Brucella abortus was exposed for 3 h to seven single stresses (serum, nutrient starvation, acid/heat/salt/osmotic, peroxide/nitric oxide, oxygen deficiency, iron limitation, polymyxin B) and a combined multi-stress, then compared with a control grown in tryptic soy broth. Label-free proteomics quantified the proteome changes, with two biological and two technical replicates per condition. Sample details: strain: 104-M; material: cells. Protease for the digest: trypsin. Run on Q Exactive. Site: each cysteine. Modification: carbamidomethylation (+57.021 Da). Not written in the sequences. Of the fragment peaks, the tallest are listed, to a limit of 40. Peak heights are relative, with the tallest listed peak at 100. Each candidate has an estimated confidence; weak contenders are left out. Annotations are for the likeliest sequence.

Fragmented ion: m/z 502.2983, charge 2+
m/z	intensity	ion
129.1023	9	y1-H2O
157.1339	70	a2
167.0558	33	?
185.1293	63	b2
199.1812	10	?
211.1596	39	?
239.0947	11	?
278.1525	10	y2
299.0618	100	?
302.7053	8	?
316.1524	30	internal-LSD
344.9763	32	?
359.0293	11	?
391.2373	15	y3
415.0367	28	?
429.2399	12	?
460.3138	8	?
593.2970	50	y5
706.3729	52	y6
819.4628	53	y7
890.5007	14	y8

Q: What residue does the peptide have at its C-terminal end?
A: Lysine (K).

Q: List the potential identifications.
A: LALLSDLMK (confident, 99%)